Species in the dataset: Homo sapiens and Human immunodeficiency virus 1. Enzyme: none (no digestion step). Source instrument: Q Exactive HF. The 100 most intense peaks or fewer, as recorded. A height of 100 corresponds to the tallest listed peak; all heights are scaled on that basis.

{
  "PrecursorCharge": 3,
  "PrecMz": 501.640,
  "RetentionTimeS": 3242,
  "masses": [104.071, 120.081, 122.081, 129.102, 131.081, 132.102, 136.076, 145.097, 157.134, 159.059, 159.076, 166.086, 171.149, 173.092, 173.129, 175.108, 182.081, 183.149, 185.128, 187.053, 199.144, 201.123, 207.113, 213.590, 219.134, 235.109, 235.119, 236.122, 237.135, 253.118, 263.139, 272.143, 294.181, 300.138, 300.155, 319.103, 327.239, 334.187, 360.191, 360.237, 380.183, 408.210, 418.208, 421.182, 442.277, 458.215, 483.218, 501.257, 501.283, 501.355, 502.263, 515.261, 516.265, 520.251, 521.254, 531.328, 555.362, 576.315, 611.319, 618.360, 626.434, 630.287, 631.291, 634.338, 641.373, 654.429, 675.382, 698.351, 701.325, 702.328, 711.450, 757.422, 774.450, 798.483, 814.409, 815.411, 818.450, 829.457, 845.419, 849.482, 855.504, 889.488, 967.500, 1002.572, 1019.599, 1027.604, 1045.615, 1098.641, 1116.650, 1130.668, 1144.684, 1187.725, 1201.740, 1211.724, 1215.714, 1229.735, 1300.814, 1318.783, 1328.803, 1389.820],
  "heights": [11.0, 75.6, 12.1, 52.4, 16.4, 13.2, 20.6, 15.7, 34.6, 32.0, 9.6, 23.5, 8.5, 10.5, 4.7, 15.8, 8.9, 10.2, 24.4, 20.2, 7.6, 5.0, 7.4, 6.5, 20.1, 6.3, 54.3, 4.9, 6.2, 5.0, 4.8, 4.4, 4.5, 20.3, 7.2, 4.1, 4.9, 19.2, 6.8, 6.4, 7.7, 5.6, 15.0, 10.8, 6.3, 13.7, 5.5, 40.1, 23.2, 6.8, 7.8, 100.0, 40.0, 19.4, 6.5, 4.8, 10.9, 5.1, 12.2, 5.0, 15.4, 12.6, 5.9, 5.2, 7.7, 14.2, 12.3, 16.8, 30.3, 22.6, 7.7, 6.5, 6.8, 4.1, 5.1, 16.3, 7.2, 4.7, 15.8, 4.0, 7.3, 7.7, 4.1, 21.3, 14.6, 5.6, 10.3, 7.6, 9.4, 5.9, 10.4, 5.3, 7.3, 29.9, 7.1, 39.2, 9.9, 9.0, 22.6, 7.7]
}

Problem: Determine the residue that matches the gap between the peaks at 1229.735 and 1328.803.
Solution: The spacing comes out at 99.068. That corresponds to valine (V), residue mass 99.068.

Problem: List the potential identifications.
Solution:
1. LATRLVGSGFKVVVG 99%

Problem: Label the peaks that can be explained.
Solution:
* 120.081 = immonium F
* 1229.735 = b12
* 157.134 = a2
* 1211.724 = b12-18
* 185.128 = b2
* 1328.803 = b13
* 1002.572 = b10
* 175.108 = y2
* 626.434 = a6
* 654.429 = b6
* 555.362 = b5
* 1300.814 = a13
* 1318.783 = y13
* 711.450 = b7
* 1389.820 = y14
* 1201.740 = a12
* 855.504 = b9
* 774.450 = y8-18
* 442.277 = b4
* 1130.668 = b11
* 327.239 = internal-KVV
* 798.483 = b8
* 849.482 = y9

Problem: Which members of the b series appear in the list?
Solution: b2, b4, b5, b6, b7, b8, b9, b10, b11, b12 and b13.

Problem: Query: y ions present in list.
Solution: y2, y9, y13 and y14.

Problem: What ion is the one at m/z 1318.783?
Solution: For m/z 1318.783, the assignment is y13: the last 13 residues (TRLVGSGFKVVVG), charge 1+.